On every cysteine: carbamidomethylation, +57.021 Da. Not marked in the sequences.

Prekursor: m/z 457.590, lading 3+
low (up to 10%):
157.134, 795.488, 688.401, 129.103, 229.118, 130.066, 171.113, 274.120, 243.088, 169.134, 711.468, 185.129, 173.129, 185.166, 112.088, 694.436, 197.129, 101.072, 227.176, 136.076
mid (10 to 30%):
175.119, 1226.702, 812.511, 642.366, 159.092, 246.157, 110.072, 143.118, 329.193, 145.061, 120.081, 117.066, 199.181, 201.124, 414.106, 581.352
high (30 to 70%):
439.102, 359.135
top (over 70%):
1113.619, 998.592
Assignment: SGLDWTILRPGR, 99%
Modified residues: none; Molecular formula: C61H99N19O17; Bond coverage: 8 of 11; Taxon: Streptomyces rimosus; Measured neutral mass: 1369.748 Da; Order taken from the database: I7-R9, P10-G11
Fragment ions:
mz,ion
112.09,immonium R-17
117.07,a2
143.12,int. GL-28
145.06,b2
159.09,immonium W
171.11,int. GL
175.12,y1
199.18,int. IL-28
201.12,int. LD-28
227.18,int. IL
229.12,int. LD
329.19,y3
581.35,y5-17
642.37,y11^2+
694.44,y6-17
711.47,y6
795.49,y7-17
812.51,y7
998.59,y8
1113.62,y9
1226.70,y10

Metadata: Derived from Streptomyces rimosus subsp. rimosus. The sample: material: cells. The peptides result from digestion with trypsin. Which instrument? Q Exactive HF. Charge deconvolution was applied to those fragments whose charge was readable.